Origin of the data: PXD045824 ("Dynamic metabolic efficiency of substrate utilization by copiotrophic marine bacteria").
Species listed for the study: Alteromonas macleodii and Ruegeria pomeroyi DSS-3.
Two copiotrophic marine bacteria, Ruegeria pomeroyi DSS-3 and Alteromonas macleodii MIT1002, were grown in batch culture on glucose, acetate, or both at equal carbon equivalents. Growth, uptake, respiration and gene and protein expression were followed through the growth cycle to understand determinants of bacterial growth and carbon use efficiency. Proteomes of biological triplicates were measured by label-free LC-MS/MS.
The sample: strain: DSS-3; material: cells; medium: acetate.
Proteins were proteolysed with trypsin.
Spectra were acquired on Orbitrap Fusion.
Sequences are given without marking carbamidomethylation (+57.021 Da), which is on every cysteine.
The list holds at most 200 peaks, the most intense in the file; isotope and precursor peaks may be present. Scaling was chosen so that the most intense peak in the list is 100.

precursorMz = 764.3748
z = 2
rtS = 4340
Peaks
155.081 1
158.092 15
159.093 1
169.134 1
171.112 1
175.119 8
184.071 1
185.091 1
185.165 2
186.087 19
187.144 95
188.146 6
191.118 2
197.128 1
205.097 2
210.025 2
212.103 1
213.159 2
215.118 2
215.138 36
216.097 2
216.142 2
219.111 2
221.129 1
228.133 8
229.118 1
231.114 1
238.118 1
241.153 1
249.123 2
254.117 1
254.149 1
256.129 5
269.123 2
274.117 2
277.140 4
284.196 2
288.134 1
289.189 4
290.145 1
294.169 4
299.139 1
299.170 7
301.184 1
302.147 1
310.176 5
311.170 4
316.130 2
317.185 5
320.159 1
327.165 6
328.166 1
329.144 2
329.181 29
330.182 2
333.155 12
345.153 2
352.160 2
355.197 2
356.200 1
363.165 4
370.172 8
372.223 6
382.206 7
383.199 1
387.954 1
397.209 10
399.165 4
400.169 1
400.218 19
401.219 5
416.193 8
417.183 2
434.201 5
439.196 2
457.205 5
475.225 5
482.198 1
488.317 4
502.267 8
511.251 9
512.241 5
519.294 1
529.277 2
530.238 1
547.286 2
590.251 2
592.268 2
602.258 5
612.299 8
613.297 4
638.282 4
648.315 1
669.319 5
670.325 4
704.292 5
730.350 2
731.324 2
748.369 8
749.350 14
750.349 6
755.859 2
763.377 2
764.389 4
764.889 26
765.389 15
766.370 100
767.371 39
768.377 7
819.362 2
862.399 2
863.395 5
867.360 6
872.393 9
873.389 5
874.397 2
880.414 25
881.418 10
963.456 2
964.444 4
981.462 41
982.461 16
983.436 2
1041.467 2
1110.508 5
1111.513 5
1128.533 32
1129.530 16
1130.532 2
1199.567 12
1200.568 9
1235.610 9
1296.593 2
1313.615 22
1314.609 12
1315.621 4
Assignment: TLNAFTNPGTNSYK (firm)
Modifications: none; Chemical formula: C67H102N18O23; Mass error: -1.0 ppm; Explained intensity: 77%; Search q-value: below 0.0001; From protein: Glutamine synthetase (glnA, Q5LR37); Protein positions: 307-320; Order taken from the database: T1-L2, Y13-K14
Peak annotations:
y2 310.176
y3 397.209
y4 511.251
y5 612.299
y6 669.319
y7 766.370
y8 880.414
y9 981.462
y10 1128.533
y11 1199.567
y12 1313.615
b2 215.138
b3 329.181
b4 400.218
b5 547.286
y7-H2O 748.369
y7-NH3 749.350
y8-H2O 862.399
y8-NH3 863.395
y9-H2O 963.456
y9-NH3 964.444
y12-NH3 1296.593
b2-H2O 197.128
b3-H2O 311.170
b4-H2O 382.206
b5-H2O 529.277
a2 187.144
a3 301.184
a4 372.223
a5 519.294
precursor-NH3 2+ 755.859
int. PG 155.081
int. NA-CO 158.092
int. NA 186.087
int. AF-CO 191.118
int. NP 212.103
int. TN 216.097
int. AF 219.111
int. FT-CO 221.129
int. LN 228.133
int. FT-H2O 231.114
int. PGT-H2O 238.118
int. FT 249.123
int. PGT 256.129
int. NPG 269.123
int. LNA 299.170
int. AFT-H2O 302.147
int. AFT 320.159
int. NAF 333.155
int. FTN-H2O 345.153
int. FTN 363.165
int. TNPG 370.172
int. NAFT 434.201
int. PGTNS 457.205
a2 iso1 188.146
b2 iso1 216.142
b3 iso1 330.182
b4 iso1 401.219
y5 iso1 613.297
y6 iso1 670.325
y7-NH3 iso1 750.349
y7 iso1 767.371
y7 iso2 768.377
y8 iso1 881.418
y9 iso1 982.461
y10 iso1 1129.530
y10 iso2 1130.532
y11 iso1 1200.568
y12 iso1 1314.609
y12 iso2 1315.621